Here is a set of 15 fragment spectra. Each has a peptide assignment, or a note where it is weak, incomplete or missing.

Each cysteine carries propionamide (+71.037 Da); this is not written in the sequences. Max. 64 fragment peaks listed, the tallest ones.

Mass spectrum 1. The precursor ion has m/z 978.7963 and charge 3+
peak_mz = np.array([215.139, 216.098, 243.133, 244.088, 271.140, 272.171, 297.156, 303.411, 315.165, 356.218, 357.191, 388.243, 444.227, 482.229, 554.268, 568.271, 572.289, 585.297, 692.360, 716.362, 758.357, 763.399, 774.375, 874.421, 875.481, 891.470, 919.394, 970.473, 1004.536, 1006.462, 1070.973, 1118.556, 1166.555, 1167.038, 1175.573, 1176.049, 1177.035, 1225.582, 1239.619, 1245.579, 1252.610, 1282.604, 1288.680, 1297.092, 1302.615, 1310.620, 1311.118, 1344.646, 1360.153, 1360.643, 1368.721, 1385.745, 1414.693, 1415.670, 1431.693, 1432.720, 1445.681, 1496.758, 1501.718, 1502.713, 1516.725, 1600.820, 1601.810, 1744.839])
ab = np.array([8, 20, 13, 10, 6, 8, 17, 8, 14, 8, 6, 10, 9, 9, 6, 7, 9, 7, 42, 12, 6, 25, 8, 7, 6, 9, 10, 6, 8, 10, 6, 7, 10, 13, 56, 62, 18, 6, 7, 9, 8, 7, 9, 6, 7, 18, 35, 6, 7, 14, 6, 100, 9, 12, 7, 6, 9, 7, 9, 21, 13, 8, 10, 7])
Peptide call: NTVGNVPLEWYDDFPHVGYDLDGRR (confidence 0.60)
Fragment matches: 216.10 b2 | 243.13 y4-H2O^2 | 297.16 b3-H2O | 315.17 b3 | 357.19 y6-H2O^2 | 388.24 y3 | 568.27 b6-NH3 | 585.30 b6 | 716.36 y12^2 | 1166.56 y19-H2O^2 | 1167.04 y19-NH3^2 | 1310.62 y22^2 | 1311.12 y22^2 iso1 | 1360.15 y23^2 | 1360.64 y23^2 iso1 | 1414.69 y12-NH3 | 1431.69 y12

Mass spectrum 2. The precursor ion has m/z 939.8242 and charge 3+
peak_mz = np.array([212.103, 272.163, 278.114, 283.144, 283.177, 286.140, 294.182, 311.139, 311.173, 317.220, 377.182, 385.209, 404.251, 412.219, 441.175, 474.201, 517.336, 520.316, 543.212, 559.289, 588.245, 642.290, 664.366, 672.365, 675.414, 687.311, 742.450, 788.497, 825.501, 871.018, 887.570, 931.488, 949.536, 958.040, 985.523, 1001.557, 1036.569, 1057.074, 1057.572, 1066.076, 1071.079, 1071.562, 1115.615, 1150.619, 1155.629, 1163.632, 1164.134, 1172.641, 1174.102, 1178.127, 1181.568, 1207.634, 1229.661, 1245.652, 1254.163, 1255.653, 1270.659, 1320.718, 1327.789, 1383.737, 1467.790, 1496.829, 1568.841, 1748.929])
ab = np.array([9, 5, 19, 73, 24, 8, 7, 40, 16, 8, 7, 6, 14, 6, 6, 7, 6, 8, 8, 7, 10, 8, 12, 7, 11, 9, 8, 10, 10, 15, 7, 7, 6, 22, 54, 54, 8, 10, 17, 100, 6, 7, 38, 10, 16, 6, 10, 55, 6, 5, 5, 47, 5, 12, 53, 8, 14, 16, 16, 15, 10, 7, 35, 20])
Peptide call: FYYNVESCGSLRPETIVLSALSGLK (confidence 0.99)
Modified residues: only the fixed ones
Backbone bonds with an ion: 15 of 24
Residues the ladder does not order: F1-Y2, G9-L11, P13-I16, S19-A20, G23-K25
Fragment matches: 272.16 internal LSA | 278.11 internal YN | 283.14 a2 | 311.14 b2 | 317.22 y3 | 377.18 internal YNV | 404.25 y4 | 441.18 internal YYN | 474.20 b3 | 517.34 y5 | 588.25 b4 | 675.41 y7 | 687.31 b5 | 742.45 y14^2 | 788.50 y8 | 871.02 y17^2 | 887.57 y9 | 949.54 y18-NH3^2 | 958.04 y18^2 | 1001.56 y19^2 | 1057.07 y20-H2O^2 | 1057.57 y20-NH3^2 | 1066.08 y20^2 | 1115.62 y21^2 | 1163.63 y22-H2O^2 | 1164.13 y22-NH3^2 | 1172.64 y22^2 | 1245.65 y23-NH3^2 | 1254.16 y23^2 | 1327.79 y13

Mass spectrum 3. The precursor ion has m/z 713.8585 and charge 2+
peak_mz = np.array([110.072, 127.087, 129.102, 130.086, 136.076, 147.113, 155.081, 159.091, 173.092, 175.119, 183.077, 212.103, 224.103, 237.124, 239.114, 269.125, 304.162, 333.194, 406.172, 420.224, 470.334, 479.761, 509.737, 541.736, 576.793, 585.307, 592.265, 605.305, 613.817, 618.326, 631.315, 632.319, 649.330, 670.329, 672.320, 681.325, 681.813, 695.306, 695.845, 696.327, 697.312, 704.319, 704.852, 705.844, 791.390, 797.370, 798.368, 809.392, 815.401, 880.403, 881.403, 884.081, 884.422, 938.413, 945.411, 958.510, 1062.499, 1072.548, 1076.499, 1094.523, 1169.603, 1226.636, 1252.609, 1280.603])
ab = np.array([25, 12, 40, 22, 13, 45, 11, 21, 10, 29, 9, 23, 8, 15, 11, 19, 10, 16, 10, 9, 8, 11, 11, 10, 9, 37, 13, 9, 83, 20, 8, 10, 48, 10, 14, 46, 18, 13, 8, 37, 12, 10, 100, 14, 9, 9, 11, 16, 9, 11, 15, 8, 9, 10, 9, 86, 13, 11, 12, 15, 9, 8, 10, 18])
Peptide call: EAGPNPSRPTSWK (confidence 0.99)
Modified residues: none
Backbone bonds with an ion: 9 of 12
Residues the ladder does not order: P6-R8, P9-T10
Fragment matches: 127.09 internal GP-CO | 129.10 y1-H2O | 130.09 y1-NH3 | 147.11 y1 | 155.08 internal GP | 159.09 imm. W | 173.09 a2 | 183.08 b2-H2O | 212.10 internal PN | 269.13 internal GPN | 333.19 y2 | 420.22 y3 | 479.76 y8^2 | 576.79 y10-NH3^2 | 585.31 y10^2 | 605.31 y11-NH3^2 | 613.82 y11^2 | 618.33 y5 | 649.33 y12^2 | 704.85 prec-H2O^2 | 791.39 b8-H2O | 809.39 b8 | 958.51 y8 | 1072.55 y9 | 1076.50 b11-H2O | 1094.52 b11 | 1169.60 y10 | 1226.64 y11 | 1252.61 a12 | 1280.60 b12

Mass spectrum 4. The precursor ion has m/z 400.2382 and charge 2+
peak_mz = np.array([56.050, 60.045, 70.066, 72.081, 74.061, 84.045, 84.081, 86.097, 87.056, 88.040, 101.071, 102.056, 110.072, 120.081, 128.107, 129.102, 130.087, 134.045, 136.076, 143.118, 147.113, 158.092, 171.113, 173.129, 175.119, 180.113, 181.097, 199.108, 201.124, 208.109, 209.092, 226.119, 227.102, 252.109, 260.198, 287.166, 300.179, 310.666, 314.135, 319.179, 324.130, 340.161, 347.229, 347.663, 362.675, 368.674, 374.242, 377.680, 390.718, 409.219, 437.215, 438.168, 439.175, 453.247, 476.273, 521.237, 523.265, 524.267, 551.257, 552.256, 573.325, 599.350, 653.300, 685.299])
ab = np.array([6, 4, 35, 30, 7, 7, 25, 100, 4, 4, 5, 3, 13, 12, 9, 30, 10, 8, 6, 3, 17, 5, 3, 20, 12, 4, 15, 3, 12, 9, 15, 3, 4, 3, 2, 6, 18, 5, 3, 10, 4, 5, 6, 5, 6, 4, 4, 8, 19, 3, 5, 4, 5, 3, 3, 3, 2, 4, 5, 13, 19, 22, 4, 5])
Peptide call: VTPQNLK (confidence 0.80)
Fragment matches: 70.07 imm. P | 72.08 imm. V | 74.06 imm. T | 84.05 imm. Q-NH3 | 84.08 imm. K-NH3 | 86.10 imm. L/I | 87.06 imm. N | 101.07 imm. Q | 129.10 y1-H2O | 130.09 y1-NH3 | 147.11 y1 | 171.11 internal TP-CO | 173.13 a2 | 181.10 internal TP-H2O | 199.11 internal TP | 201.12 b2 | 226.12 internal PQ | 260.20 y2 | 300.18 y5^2 | 340.16 internal PQN | 374.24 y3 | 453.25 internal PQNL | 599.35 y5

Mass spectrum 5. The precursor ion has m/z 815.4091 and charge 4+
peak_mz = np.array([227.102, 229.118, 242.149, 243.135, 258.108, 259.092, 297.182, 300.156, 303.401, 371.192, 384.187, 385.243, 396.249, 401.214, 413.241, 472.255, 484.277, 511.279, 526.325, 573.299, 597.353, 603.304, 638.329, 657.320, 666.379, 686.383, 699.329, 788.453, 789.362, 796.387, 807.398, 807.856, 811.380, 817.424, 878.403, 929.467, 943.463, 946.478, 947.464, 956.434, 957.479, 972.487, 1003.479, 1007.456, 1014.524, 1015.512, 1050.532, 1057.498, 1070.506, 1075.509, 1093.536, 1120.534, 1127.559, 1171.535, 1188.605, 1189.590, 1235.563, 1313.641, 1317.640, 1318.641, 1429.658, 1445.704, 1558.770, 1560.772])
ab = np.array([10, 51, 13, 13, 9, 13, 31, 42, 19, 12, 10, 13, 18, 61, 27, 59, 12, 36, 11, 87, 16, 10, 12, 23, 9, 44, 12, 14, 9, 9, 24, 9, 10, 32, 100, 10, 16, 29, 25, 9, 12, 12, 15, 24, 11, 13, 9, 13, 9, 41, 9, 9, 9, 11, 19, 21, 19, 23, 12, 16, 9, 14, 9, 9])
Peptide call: VEAIIASMQATGAEEAQLQEIEEMITAPER (confidence 0.99)
Modified residues: none
Backbone bonds with an ion: 17 of 29
Residues the ladder does not order: V1-E2, S7-A10, T11-Q17, P28-R30
Fragment matches: 227.10 internal PE | 229.12 b2 | 242.15 internal QL | 243.14 internal EI | 258.11 internal QE | 259.09 internal EE | 300.16 b3 | 371.19 internal LQE | 384.19 y3-NH3 | 385.24 a4 | 401.21 y3 | 413.24 b4 | 472.26 y4 | 484.28 internal LQEI | 526.33 b5 | 573.30 y5 | 597.35 b6 | 666.38 b7-H2O | 686.38 y6 | 817.42 y7 | 946.48 y8 | 1014.52 b10 | 1057.50 y9-H2O | 1075.51 y9 | 1188.61 y10 | 1317.64 y11 | 1318.64 y11 iso1 | 1445.70 y12 | 1558.77 y13

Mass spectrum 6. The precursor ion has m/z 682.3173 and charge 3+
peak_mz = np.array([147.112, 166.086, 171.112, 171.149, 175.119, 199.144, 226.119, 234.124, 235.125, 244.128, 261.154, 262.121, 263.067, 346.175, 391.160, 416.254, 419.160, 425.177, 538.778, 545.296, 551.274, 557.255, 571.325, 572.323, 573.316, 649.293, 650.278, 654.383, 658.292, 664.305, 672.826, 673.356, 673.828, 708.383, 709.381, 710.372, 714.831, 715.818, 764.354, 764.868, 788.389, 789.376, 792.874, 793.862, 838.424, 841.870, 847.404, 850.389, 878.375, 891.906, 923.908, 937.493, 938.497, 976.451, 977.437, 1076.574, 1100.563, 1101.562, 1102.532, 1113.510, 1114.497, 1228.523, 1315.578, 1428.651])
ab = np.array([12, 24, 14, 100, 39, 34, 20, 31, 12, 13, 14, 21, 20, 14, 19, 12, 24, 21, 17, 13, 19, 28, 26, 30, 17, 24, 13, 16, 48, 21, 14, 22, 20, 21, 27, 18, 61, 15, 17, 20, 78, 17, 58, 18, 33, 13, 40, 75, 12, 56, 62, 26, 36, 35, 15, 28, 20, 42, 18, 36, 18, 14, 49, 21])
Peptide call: VVM[+15.9949]DGVISDHECQELQR (confidence 0.99)
Modified residues: oxidation on M3
Backbone bonds with an ion: 14 of 16
Residues the ladder does not order: L15-Q16
Fragment matches: 171.15 a2 | 175.12 y1 | 199.14 b2 | 263.07 internal M[+15.9949]D | 346.18 b3 | 416.25 y3 | 419.16 internal VM[+15.9949]DG | 545.30 y4 | 557.26 y8^2 | 649.29 y10-H2O^2 | 658.29 y10^2 | 673.36 y5 | 714.83 y11^2 | 764.35 y12^2 | 792.87 y13^2 | 841.87 y14-NH3^2 | 847.40 y6 | 850.39 y14^2 | 891.91 y15-CH4SO^2 | 923.91 y15^2 | 976.45 y7 | 1113.51 y8 | 1228.52 y9 | 1315.58 y10 | 1428.65 y11

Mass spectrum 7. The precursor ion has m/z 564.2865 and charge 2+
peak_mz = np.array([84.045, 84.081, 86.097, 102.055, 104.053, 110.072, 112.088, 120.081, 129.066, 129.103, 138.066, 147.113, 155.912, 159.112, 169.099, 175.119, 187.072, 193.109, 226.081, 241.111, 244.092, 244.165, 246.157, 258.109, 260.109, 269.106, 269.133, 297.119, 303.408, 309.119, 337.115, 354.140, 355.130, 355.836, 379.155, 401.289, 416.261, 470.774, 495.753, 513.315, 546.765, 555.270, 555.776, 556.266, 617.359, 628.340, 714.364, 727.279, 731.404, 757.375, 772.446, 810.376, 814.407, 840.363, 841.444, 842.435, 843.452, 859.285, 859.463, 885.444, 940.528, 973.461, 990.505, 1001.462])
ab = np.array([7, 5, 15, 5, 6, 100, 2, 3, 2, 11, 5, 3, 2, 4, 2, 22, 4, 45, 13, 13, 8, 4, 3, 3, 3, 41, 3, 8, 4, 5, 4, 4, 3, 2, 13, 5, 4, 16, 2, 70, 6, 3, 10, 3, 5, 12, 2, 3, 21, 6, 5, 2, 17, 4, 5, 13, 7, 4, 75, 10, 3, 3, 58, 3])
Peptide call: HMQNSEIIR (confidence 0.99)
Modified residues: none
Backbone bonds with an ion: 7 of 8
Residues the ladder does not order: S5-E6
Fragment matches: 84.05 imm. E-H2O | 86.10 imm. L/I | 102.06 imm. E | 104.05 imm. M | 110.07 imm. H | 112.09 imm. R-NH3 | 175.12 y1 | 241.11 a2 | 269.11 b2 | 379.16 b3-H2O | 401.29 y3 | 495.75 y8^2 | 555.27 prec-H2O^2 | 555.78 prec-NH3^2 | 617.36 y5 | 727.28 b6 | 731.40 y6 | 840.36 b7 | 841.44 y7-H2O | 842.44 y7-NH3 | 859.46 y7 | 973.46 y8-NH3 | 990.51 y8

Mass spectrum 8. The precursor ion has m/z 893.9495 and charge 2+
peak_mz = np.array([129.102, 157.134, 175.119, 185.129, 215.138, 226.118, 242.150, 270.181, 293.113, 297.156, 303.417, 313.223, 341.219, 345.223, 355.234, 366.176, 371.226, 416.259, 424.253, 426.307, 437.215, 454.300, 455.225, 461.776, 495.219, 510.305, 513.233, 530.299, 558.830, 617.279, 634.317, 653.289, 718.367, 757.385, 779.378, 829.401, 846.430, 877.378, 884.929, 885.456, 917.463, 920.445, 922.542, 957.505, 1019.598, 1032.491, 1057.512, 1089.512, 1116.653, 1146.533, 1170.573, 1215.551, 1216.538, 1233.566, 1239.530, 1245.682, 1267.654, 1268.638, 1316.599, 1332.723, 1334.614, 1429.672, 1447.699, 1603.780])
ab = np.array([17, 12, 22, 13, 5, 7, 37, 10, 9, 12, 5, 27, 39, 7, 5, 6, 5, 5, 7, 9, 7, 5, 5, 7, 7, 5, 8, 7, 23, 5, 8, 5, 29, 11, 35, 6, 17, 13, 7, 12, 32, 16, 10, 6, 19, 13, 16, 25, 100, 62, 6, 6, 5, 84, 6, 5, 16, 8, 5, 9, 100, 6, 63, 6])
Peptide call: EYLNPLHYTGPPTER (confidence 0.90)
Modified residues: none
Backbone bonds with an ion: 7 of 14
Residues the ladder does not order: E1-Y2, L3-N4, T9-E14
Fragment matches: 175.12 y1 | 293.11 b2 | 634.32 y11^2 | 757.39 y7 | 884.93 prec-H2O^2 | 920.45 y8 | 1057.51 y9 | 1170.57 y10 | 1267.65 y11

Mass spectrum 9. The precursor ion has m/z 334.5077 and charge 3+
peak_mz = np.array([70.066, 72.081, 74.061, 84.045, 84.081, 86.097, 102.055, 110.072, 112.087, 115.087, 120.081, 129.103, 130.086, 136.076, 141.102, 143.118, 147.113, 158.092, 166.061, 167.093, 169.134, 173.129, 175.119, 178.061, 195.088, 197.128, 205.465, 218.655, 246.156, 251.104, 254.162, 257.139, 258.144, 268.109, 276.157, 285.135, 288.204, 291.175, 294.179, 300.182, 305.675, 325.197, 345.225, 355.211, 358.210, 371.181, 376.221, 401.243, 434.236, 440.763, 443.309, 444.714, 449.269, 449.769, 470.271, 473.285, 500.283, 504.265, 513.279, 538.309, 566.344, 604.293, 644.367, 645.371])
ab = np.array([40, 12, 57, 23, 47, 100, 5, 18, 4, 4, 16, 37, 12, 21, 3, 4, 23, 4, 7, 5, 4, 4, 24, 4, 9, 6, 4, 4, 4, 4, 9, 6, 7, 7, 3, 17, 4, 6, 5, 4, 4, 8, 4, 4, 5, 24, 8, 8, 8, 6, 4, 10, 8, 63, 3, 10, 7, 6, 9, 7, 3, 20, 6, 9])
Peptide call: LFHAEQEK (confidence 0.99)
Modified residues: none
Backbone bonds with an ion: 5 of 7
Residues the ladder does not order: A4-Q6
Fragment matches: 74.06 y1^2 | 84.05 imm. E-H2O | 84.08 imm. K-NH3 | 86.10 imm. L/I | 102.06 imm. E | 110.07 imm. H | 120.08 imm. F | 129.10 y1-H2O | 130.09 y1-NH3 | 147.11 y1 | 258.14 y2-H2O | 276.16 y2 | 371.18 y6^2 | 444.71 y7^2 | 604.29 y5

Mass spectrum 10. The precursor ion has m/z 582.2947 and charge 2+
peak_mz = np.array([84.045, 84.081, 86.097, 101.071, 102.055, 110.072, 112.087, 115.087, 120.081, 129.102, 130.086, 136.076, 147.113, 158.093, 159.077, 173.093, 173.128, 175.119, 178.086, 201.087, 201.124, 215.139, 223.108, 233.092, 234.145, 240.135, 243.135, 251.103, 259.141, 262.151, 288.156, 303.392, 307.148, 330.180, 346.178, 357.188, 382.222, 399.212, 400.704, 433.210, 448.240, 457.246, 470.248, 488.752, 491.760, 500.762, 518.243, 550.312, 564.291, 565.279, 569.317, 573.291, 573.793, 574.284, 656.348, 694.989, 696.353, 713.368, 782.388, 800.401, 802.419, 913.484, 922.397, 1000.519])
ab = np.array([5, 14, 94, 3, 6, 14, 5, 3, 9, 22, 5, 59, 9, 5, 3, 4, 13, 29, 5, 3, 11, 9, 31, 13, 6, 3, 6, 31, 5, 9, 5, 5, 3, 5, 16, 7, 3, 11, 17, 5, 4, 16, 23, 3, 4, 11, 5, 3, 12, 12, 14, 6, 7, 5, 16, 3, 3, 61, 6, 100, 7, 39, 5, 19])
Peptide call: YSLSGSVAHSR (confidence 0.99)
Modified residues: none
Backbone bonds with an ion: 10 of 10
Residues the ladder does not order: none
Fragment matches: 86.10 imm. L/I | 110.07 imm. H | 112.09 imm. R-NH3 | 136.08 imm. Y | 158.09 y1-NH3 | 173.13 internal SL-CO | 175.12 y1 | 201.12 internal SL | 223.11 a2 | 233.09 b2-H2O | 251.10 b2 | 262.15 y2 | 288.16 internal SLS | 346.18 b3-H2O | 357.19 y7^2 | 399.21 y3 | 400.70 y8^2 | 433.21 b4-H2O | 448.24 y9-H2O^2 | 457.25 y9^2 | 470.25 y4 | 491.76 y10-H2O^2 | 500.76 y10^2 | 569.32 y5 | 573.29 prec-H2O^2 | 573.79 prec-H2O^2 iso1 | 656.35 y6 | 713.37 y7 | 782.39 y8-H2O | 800.40 y8 | 913.48 y9 | 1000.52 y10

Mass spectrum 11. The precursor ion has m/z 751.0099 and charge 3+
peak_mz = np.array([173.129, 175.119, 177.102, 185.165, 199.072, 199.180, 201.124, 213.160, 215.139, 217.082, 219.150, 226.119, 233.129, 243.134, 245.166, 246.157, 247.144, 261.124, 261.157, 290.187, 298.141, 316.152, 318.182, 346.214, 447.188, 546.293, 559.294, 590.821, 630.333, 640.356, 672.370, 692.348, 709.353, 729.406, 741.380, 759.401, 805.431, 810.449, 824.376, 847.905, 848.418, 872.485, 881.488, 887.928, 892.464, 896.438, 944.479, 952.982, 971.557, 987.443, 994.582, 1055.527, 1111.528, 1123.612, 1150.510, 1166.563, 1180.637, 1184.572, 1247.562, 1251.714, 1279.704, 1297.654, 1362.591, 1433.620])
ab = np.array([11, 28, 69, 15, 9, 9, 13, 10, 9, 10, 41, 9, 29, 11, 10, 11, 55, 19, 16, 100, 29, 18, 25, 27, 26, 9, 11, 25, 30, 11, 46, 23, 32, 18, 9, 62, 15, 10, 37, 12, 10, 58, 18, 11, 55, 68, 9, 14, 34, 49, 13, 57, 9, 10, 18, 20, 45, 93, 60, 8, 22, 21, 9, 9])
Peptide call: DTVLEPYADPYYDYEIER (confidence 0.99)
Modified residues: none
Backbone bonds with an ion: 11 of 17
Residues the ladder does not order: D1-T2, L4-Y7, E15-E17
Fragment matches: 175.12 y1 | 199.07 b2-H2O | 217.08 b2 | 298.14 b3-H2O | 316.15 b3 | 546.29 y4 | 709.35 y5 | 824.38 y6 | 987.44 y7 | 1150.51 y8 | 1247.56 y9 | 1362.59 y10 | 1433.62 y11

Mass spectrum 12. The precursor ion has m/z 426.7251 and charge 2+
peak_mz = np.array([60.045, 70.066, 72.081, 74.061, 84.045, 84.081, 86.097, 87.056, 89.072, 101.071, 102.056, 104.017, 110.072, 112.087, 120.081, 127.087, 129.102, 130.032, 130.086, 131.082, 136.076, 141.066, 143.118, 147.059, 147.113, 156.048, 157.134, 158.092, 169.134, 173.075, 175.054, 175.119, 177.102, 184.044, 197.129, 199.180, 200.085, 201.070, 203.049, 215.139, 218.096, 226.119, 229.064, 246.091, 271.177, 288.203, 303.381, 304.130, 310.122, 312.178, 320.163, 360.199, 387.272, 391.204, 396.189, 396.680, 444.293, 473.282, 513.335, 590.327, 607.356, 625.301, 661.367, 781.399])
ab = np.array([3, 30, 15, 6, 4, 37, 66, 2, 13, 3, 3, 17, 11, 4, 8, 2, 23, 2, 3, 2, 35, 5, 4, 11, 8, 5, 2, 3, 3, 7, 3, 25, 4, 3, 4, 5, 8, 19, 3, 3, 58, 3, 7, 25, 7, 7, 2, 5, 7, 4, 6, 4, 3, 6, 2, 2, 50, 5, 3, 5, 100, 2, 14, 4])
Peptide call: ACYGVLR (confidence 0.99)
Modified residues: only the fixed ones
Backbone bonds with an ion: 6 of 6
Residues the ladder does not order: none
Fragment matches: 72.08 imm. V | 86.10 imm. L/I | 112.09 imm. R-NH3 | 136.08 imm. Y | 158.09 y1-NH3 | 175.12 y1 | 218.10 a2 | 246.09 b2 | 271.18 y2-NH3 | 288.20 y2 | 320.16 internal YGV | 387.27 y3 | 391.20 y6^2 | 444.29 y4 | 590.33 y5-NH3 | 607.36 y5 | 781.40 y6

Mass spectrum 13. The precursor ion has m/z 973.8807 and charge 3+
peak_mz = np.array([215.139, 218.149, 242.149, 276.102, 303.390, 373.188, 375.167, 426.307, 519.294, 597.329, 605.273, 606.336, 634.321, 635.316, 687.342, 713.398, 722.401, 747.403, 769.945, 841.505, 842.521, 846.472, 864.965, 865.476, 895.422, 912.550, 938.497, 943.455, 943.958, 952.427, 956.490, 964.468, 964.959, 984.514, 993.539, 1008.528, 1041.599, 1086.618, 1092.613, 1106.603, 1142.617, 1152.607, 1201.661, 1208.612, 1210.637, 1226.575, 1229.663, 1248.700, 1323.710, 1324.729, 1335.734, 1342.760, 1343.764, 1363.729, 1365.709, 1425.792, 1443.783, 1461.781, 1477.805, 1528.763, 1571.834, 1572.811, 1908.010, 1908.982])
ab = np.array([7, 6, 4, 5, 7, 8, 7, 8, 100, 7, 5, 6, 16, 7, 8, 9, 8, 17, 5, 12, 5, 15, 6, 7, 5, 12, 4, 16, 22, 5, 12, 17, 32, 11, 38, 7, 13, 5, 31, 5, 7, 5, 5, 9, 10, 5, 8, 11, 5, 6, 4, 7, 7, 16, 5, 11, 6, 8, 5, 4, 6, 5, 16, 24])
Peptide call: KVVVSTNIAETSLTIDGVVFVIDPGFAK (confidence 0.99)
Modified residues: none
Backbone bonds with an ion: 17 of 27
Residues the ladder does not order: K1-V4, S5-I8, T11-S12, P24-F26, A27-K28
Fragment matches: 215.14 internal LT | 218.15 y2 | 373.19 internal PGFA | 426.31 b4 | 519.29 y5 | 606.34 b12-H2O^2 | 634.32 y6 | 713.40 b14-H2O^2 | 722.40 b14^2 | 747.40 y7 | 769.95 b15-H2O^2 | 841.51 b8 | 846.47 y8 | 864.97 b17^2 | 912.55 b9 | 993.54 y9 | 1041.60 b10 | 1092.61 y10 | 1229.66 b12 | 1248.70 y12 | 1324.73 b13-H2O | 1342.76 b13 | 1343.76 b13 iso1 | 1363.73 y13 | 1425.79 b14-H2O | 1443.78 b14

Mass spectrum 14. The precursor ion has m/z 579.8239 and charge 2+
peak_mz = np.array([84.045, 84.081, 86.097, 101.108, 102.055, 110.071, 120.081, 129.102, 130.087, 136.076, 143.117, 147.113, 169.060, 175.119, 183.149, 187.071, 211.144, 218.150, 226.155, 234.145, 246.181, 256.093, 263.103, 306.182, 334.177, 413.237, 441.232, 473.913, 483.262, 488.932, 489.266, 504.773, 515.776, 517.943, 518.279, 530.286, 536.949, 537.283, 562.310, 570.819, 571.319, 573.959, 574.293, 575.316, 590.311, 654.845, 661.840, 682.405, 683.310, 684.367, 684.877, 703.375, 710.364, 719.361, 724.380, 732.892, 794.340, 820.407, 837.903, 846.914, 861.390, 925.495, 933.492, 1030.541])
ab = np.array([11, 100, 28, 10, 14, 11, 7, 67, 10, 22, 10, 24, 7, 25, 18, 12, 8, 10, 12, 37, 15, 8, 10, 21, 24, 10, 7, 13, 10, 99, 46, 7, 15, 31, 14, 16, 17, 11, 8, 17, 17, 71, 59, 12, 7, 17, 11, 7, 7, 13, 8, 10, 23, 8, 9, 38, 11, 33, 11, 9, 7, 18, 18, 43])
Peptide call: KPITEIQDSK (confidence 0.99)
Modified residues: none
Backbone bonds with an ion: 8 of 9
Residues the ladder does not order: Q7-D8
Fragment matches: 84.05 imm. E-H2O | 84.08 imm. K-NH3 | 86.10 imm. L/I | 101.11 a1 | 102.06 imm. E | 129.10 y1-H2O | 130.09 y1-NH3 | 147.11 y1 | 226.16 b2 | 234.15 y2 | 441.23 internal PITE | 515.78 y9^2 | 570.82 prec-H2O^2 | 571.32 prec-NH3^2 | 590.31 y5 | 682.41 b6 | 719.36 y6 | 820.41 y7 | 925.50 b8 | 933.49 y8 | 1030.54 y9

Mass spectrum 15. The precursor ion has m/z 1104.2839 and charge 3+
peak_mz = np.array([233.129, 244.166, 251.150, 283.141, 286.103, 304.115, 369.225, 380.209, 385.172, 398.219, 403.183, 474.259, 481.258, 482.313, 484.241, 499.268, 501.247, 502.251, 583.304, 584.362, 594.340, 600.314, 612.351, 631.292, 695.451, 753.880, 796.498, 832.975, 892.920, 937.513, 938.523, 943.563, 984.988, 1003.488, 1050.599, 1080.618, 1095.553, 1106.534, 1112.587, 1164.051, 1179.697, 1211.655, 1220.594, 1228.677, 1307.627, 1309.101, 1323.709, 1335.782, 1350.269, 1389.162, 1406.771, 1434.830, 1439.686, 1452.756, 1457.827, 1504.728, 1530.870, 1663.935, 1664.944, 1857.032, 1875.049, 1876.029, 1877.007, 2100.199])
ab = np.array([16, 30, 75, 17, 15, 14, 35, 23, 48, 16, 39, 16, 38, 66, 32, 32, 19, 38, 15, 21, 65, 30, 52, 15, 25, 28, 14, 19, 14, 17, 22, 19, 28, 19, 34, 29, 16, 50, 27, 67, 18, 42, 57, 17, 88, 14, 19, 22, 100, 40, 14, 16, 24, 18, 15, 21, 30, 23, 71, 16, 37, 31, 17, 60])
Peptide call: HIFTIPGQAFVPKPEVDVGVVHFTPLIQPK (confidence 0.99)
Modified residues: none
Backbone bonds with an ion: 15 of 29
Residues the ladder does not order: H1-I2, P6-F10, P12-K13, P14-D17, G19-V20, P25-Q28, P29-K30
Fragment matches: 244.17 y2 | 251.15 b2 | 283.14 internal PGQ | 380.21 b3-H2O | 398.22 b3 | 474.26 b9-H2O^2 | 481.26 b4-H2O | 499.27 b4 | 501.25 internal PGQAF | 594.34 b5-H2O | 600.31 internal PGQAFV | 612.35 b5 | 695.45 y6 | 796.50 y7 | 943.56 y8 | 1050.60 y19^2 | 1080.62 y9 | 1095.55 b10-NH3 | 1112.59 b10 | 1179.70 y10 | 1211.66 b11 | 1335.78 y12 | 1350.27 y25^2 | 1406.77 y26^2 | 1434.83 y13 | 1530.87 y28^2 | 1857.03 y17-H2O | 1875.05 y17 | 1877.01 b17 | 2100.20 y19

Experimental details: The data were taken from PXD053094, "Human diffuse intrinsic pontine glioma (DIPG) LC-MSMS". The sample originates from Homo sapiens. Experimental condition: material: anti-Flag immunoprecipitate from whole-cell lysate; extract: Flag affinity pull-down, SDS-PAGE gel bands. Cleaved with trypsin. Measured on Q Exactive HF (HCD).